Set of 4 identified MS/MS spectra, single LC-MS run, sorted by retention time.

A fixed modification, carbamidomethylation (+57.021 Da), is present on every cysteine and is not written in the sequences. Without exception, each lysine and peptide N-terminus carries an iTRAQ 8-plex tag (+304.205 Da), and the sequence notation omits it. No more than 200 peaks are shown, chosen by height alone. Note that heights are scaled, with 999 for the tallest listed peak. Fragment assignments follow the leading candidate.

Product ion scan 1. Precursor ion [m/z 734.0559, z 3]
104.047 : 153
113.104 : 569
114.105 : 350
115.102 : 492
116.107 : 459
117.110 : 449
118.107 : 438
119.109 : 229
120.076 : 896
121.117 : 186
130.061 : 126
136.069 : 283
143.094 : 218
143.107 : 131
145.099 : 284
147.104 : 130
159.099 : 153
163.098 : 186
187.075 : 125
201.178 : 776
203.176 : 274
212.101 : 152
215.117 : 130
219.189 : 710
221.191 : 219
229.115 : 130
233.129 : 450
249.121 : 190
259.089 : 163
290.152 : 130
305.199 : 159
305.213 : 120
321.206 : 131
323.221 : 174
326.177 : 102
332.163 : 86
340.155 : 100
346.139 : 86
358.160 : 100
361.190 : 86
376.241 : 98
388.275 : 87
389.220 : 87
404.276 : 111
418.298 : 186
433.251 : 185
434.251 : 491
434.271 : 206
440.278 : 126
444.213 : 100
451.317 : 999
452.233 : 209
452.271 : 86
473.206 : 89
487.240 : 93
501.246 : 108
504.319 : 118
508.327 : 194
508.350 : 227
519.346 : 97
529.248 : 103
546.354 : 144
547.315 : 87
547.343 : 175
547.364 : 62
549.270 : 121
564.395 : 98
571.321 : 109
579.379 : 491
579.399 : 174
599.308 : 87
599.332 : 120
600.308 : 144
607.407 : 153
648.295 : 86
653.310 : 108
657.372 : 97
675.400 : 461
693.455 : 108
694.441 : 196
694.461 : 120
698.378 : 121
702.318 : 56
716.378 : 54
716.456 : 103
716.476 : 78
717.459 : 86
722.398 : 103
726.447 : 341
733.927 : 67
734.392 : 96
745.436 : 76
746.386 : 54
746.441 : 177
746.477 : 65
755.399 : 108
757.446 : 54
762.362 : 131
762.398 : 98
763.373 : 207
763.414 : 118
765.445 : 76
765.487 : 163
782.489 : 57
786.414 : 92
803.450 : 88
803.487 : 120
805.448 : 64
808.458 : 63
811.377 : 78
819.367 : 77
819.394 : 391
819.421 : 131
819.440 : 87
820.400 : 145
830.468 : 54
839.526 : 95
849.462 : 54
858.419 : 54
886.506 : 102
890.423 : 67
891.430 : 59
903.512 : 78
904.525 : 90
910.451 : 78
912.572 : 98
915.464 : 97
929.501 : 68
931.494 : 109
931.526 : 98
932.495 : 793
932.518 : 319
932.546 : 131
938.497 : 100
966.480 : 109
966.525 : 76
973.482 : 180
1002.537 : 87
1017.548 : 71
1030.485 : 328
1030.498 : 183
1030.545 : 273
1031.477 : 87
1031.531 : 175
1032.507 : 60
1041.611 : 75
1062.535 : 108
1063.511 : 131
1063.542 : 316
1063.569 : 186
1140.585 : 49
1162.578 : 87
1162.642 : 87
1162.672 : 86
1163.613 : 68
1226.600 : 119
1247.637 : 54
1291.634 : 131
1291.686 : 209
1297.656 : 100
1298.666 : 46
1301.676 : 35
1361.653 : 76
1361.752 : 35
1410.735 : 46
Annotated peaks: 113.10 reporter ion, 114.11 reporter ion, 115.10 reporter ion, 116.11 reporter ion, 117.11 reporter ion, 118.11 reporter ion, 119.11 reporter ion, 121.12 reporter ion, 305.21 whole tag, 451.32 y1, 508.35 y2, 571.32 a2, 579.38 y3, 599.31 b2, 698.38 b3-CH4SO, 726.45 y4, 755.40 b4-CH4SO, 819.39 b4, 820.40 b4 iso1, 839.53 y5, 973.48 b6, 1030.50 b7, 1297.66 b10-CH4SO, 1298.67 b10-CH4SO iso1, 1361.65 b10, 1410.74 b11-CH4SO
Ranked matches:
1. M(ox)FYGPGGPYALFAGK - probable, 90%
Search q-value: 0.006

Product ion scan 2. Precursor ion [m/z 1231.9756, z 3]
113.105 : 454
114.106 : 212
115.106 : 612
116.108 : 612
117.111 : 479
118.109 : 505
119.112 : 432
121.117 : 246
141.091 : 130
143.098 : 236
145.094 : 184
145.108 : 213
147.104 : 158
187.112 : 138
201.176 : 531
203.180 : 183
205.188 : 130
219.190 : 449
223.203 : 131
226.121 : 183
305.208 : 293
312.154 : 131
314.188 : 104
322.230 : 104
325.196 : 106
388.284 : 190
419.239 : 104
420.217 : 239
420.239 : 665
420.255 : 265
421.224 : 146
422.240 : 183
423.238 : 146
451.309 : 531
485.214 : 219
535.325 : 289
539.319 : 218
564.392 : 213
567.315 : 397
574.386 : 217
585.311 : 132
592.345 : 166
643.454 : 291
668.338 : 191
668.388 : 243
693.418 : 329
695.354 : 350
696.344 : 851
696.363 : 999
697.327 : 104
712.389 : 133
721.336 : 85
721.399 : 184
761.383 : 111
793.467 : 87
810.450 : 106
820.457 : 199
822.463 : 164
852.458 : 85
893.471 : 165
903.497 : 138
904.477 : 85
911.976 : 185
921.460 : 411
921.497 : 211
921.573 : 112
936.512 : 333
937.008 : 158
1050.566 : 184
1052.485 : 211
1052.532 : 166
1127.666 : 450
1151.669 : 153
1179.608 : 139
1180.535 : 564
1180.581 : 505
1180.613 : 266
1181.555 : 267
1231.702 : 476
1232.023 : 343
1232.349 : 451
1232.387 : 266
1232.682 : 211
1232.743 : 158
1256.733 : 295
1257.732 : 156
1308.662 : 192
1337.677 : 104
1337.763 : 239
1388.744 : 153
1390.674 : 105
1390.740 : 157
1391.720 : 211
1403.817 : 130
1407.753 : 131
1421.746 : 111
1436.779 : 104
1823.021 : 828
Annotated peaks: 113.11 reporter ion, 114.11 reporter ion, 115.11 reporter ion, 116.11 reporter ion, 117.11 reporter ion, 118.11 reporter ion, 119.11 reporter ion, 121.12 reporter ion, 420.24 b1, 422.24 int PPVQ, 451.31 y1, 485.21 int PQMQ, 535.33 int PPVQL, 539.32 a2, 564.39 y2, 567.32 b2, 592.35 int PPVQLG, 695.35 int PQMQPL, 696.34 b3, 893.47 a5, 903.50 b10-NH3++, 921.46 b5, 936.51 y14++, 937.01 y14++ iso1, 1052.49 b6, 1151.67 y7, 1180.58 b7, 1390.67 b9, 1436.78 b20++, 1823.02 b10
Ranked matches:
1. DFEPQMQPLKPPVQLGEVTEEELK - secure, 99%
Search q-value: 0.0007

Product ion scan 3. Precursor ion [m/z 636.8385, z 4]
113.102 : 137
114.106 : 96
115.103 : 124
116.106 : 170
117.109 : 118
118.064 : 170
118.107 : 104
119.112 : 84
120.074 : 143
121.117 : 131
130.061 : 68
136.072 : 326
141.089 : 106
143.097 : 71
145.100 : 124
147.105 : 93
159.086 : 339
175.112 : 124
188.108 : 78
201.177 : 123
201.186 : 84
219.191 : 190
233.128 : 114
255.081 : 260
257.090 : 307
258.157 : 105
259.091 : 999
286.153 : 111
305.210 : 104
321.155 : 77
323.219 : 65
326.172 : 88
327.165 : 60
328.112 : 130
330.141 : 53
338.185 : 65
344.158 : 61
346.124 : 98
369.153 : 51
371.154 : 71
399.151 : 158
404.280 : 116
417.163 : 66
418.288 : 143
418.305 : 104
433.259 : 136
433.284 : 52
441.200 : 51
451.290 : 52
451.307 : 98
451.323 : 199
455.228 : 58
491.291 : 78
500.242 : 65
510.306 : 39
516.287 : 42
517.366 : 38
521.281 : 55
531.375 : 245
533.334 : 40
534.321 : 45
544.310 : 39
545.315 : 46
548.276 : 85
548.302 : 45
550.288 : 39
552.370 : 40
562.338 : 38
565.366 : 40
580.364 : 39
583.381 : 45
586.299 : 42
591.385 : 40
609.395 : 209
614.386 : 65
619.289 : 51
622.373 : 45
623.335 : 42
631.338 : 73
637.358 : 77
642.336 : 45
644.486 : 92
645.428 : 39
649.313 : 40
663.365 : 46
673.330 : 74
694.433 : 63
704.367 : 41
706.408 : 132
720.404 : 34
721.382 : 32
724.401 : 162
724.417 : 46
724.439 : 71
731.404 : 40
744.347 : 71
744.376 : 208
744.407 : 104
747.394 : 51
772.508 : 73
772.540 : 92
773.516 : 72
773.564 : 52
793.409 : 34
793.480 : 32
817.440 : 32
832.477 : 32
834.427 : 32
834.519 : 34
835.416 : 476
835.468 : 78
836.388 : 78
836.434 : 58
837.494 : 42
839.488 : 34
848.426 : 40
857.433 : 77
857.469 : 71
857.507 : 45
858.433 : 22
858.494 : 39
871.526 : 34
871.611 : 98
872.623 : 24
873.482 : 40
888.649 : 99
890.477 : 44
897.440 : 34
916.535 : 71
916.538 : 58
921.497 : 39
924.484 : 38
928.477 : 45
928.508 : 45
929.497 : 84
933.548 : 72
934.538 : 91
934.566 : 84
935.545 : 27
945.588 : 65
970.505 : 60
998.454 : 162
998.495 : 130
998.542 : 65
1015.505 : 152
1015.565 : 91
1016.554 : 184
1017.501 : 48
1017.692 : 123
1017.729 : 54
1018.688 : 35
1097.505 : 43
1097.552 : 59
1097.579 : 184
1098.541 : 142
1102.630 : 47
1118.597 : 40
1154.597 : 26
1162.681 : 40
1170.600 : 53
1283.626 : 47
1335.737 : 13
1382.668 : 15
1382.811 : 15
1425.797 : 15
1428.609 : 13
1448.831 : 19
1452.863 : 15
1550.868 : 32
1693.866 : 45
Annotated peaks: 113.10 reporter ion, 114.11 reporter ion, 115.10 reporter ion, 116.11 reporter ion, 117.11 reporter ion, 118.11 reporter ion, 119.11 reporter ion, 121.12 reporter ion, 451.32 y1, 516.29 y7-H2O++, 548.30 b2, 552.37 y2, 591.39 y3-H2O, 609.40 y3, 622.37 y9-H2O++, 631.34 b3-H2O, 706.41 y4-H2O, 724.40 y10++, 724.42 y4, 835.42 b5, 837.49 y5, 916.54 y6-H2O, 934.54 y6, 935.55 y6 iso1, 998.45 b6, 1097.55 b7, 1162.68 y8, 1283.63 b8
Ranked matches:
1. QDTADYVWVLDPIDGTK - secure, 99%
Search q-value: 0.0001

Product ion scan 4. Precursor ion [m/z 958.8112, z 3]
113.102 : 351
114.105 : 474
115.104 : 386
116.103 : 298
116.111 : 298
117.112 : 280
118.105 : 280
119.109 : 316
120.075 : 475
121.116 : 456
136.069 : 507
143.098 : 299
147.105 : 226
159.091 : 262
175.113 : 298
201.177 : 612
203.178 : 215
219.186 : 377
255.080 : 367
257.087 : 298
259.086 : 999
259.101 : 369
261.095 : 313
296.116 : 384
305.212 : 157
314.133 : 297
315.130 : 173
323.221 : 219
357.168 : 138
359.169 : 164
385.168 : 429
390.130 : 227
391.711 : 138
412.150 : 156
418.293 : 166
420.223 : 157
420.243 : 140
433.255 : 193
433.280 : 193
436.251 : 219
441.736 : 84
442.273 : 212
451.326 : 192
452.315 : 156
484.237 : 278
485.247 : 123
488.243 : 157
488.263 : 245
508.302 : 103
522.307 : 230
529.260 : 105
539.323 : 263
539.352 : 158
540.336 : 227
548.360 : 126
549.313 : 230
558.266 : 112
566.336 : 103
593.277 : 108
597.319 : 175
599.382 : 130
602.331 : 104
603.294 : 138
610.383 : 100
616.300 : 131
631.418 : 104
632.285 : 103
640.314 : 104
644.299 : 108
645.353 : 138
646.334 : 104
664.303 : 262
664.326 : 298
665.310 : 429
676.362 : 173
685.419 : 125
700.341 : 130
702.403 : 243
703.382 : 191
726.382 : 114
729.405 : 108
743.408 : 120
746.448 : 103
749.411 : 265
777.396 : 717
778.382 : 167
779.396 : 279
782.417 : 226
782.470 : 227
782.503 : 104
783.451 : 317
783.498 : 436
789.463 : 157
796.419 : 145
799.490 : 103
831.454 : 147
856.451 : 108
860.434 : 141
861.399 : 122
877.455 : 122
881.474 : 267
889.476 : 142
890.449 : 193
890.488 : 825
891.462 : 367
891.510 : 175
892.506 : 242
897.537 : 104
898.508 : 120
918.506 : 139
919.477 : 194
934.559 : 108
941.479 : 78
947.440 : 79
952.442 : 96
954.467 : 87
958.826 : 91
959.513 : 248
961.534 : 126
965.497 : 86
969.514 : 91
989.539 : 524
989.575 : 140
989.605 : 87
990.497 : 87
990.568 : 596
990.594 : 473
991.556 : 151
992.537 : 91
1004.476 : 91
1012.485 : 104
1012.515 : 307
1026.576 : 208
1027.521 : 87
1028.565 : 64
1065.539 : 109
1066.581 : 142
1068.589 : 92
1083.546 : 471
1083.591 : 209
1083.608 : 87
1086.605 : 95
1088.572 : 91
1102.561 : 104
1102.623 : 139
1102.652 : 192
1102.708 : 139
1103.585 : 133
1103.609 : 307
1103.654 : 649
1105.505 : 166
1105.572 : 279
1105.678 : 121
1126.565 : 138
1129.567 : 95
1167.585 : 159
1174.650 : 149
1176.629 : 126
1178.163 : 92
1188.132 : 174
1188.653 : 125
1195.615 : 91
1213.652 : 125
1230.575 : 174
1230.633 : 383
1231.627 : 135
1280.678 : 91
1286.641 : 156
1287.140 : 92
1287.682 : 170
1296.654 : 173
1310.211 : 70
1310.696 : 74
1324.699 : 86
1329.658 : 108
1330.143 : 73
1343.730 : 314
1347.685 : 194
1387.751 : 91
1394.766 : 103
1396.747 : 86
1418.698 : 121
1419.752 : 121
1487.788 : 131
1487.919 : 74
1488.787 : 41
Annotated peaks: 113.10 reporter ion, 114.11 reporter ion, 115.10 reporter ion, 116.10 reporter ion, 116.11 reporter ion, 117.11 reporter ion, 118.11 reporter ion, 119.11 reporter ion, 121.12 reporter ion, 305.21 whole tag, 391.71 b4++, 433.28 b1, 488.26 y4, 603.29 y5, 645.35 b3, 782.42 b4, 860.43 y8, 881.47 b5, 1012.52 b6, 1065.54 b7-H2O, 1083.55 b7, 1105.51 y11, 1230.63 b8, 1231.63 b8 iso1, 1286.64 b22++, 1287.14 b22++ iso1, 1329.66 y13-H2O, 1343.73 b9, 1418.70 y14
Ranked matches:
1. QPDHVMAFLLAELGTSGSLDGQQR - probable, 90%
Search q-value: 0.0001

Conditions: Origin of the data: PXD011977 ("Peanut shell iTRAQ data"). The specimen is from Arachis hypogaea. Conditions of this sample: run type: fraction series; material: shell; extract: high-pH reversed-phase peptide fraction; itraq channels: mixed treatment conditions. Proteolysis: trypsin. Instrument used: TripleTOF 5600.